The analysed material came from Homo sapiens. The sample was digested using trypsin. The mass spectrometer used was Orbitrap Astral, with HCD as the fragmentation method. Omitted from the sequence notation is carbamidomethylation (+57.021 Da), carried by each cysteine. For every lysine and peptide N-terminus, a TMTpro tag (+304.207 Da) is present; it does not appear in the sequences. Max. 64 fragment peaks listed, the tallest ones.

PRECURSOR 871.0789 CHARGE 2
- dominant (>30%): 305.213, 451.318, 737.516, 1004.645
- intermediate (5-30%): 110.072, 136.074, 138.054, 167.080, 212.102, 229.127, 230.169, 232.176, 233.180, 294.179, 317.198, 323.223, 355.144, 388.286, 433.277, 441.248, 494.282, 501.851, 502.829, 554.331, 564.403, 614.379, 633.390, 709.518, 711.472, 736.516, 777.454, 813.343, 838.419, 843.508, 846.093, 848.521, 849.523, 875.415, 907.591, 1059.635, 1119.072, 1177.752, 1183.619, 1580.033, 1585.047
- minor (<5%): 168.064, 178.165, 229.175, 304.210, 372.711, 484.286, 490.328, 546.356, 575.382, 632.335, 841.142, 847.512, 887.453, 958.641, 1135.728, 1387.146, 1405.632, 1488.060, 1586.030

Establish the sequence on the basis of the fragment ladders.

Precursor neutral mass is 1740.143 Da (m/z 871.0789, charge state 2+).

From a start of water plus a proton (19.018), the y ions read from the C-terminal end:
y1 451.318: +432.300 = K(+304.21)
y2 564.403: +113.085 = L/I
y3 711.472: +147.069 = F
y5 907.591: +196.119 = a gap (could be P + V, in either order)
y6 1004.645: +97.054 = P
Gap from the last y ion to MH+: 736.51 = K(+304.21) with the terminal +304.21

b ladder from the N-terminus, baseline proton = 1.007:
b1 737.516: +736.509 = K(+304.21) with the terminal +304.21
b(n) 1177.752: +440.236 = a stretch of undetermined residues
From the final b ion to the full peptide (MH+, water subtracted): 545.39 = a gap (could be K(+304.21) + L/I, in either order)

The steps fix KP<196.119>FLK, where a mass stands for residues that they leave open. L stands for leucine or isoleucine, which have the same mass.

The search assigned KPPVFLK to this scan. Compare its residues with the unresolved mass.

196.119: PV, 196.121 by calculation
Total: 1740.148 Da calculated, 1740.143 Da from the precursor.

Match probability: 0.90
Fragment assignments: {"294.179": "internal PPV", "305.213": "whole tag", "441.248": "internal PPVF", "451.318": "y1", "502.829": "y6++", "554.331": "internal PPVFL", "564.403": "y2", "709.518": "a1", "711.472": "y3", "737.516": "b1", "907.591": "y5", "1004.645": "y6", "1177.752": "b5"}